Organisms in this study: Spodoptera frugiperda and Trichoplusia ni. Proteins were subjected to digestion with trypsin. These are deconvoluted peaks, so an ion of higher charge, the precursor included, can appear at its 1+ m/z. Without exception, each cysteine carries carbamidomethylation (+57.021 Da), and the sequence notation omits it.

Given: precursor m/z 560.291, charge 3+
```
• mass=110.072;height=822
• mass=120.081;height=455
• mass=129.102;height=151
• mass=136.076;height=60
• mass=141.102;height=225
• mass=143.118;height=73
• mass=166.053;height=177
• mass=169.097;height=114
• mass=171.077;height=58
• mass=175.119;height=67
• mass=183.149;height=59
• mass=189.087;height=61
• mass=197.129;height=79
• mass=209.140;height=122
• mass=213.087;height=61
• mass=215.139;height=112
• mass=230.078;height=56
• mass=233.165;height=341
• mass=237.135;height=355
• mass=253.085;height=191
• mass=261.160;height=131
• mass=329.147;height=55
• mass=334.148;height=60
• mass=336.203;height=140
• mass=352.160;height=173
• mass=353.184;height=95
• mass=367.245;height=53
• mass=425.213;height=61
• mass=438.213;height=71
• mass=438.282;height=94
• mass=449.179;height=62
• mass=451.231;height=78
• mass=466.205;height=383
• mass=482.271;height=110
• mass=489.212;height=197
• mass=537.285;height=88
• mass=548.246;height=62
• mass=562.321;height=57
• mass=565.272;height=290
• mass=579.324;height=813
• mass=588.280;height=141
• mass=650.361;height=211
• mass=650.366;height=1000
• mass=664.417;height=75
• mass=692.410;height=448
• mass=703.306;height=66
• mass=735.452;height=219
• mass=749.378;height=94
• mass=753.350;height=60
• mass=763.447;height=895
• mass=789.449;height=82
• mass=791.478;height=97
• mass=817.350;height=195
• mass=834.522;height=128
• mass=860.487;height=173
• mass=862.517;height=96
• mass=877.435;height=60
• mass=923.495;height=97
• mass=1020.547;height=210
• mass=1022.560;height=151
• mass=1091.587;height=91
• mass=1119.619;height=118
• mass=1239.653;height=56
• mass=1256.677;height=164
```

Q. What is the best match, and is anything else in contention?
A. APIRPDLVNDVHVSM[+15.9949], 99%

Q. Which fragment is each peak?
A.
- imm(H), 110.072
- a2, 141.102
- y1, 166.053
- b2, 169.097
- y2-CH4SO, 189.087
- y2, 253.085
- VND internal, 329.147
- VHV internal, 336.203
- DVH internal, 352.160
- PIR internal, 367.245
- y4-CH4SO, 425.213
- b4, 438.282
- DVHV internal, 451.231
- NDVH internal, 466.205
- IRPD internal, 482.271
- y4, 489.212
- b10-H2O^2, 537.285
- PIRPD internal, 579.324
- y5, 588.280
- b6, 650.361
- PIRPDL internal, 692.410
- y6, 703.306
- a7, 735.452
- y7-CH4SO, 753.350
- b7, 763.447
- y7, 817.350
- a8, 834.522
- b8, 862.517
- b10, 1091.587

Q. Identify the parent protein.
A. LOW QUALITY PROTEIN: 60S ribosomal protein L4 (LOC118281114, A0A9R0F2P5, Spodoptera frugiperda), residues 33 to 47 (shared; other genes: 2).

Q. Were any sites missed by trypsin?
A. Zero.